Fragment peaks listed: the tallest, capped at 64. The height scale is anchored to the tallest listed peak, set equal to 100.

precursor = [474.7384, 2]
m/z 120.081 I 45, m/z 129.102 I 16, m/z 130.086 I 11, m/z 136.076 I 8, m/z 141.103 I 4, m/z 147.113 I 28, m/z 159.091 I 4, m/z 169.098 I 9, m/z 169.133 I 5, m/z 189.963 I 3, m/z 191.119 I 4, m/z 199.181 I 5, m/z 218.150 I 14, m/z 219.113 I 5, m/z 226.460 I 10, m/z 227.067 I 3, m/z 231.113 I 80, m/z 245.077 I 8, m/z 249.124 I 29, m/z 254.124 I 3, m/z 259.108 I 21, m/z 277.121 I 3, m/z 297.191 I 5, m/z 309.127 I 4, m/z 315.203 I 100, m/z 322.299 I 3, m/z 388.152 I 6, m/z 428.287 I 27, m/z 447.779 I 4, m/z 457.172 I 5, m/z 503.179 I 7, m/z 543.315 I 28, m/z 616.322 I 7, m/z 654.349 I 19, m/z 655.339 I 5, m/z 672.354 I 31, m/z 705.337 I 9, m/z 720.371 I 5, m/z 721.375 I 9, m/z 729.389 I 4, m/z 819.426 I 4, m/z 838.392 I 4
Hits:
1. EFEDLPAK (0.99)
Mods: none | Formula: C43H65N9O15 | Share of listed intensity explained: 69% | Neutral mass: 947.462 Da | Order taken from the database: none
What each peak is:
imm(F)	120.081
y1-H2O	129.102
y1-NH3	130.086
internal PA-CO	141.103
y1	147.113
internal PA	169.098
y2	218.150
internal ED-H2O	227.067
internal ED	245.077
a2	249.124
b2-H2O	259.108
b2	277.121
y3-H2O	297.191
y3	315.203
b3-H2O	388.152
y4	428.287
b4-H2O	503.179
y5	543.315
y6-H2O	654.349
y6	672.354
y7	819.426

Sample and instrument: Sample conditions: organism: Mycobacterium smegmatis; material: cell lysate immunoprecipitate; treatment: anti-FLAG pull-down; time: 12 h growth. Digestion was done with trypsin. Acquisition details: instrument orbitrap, fragmentation HCD.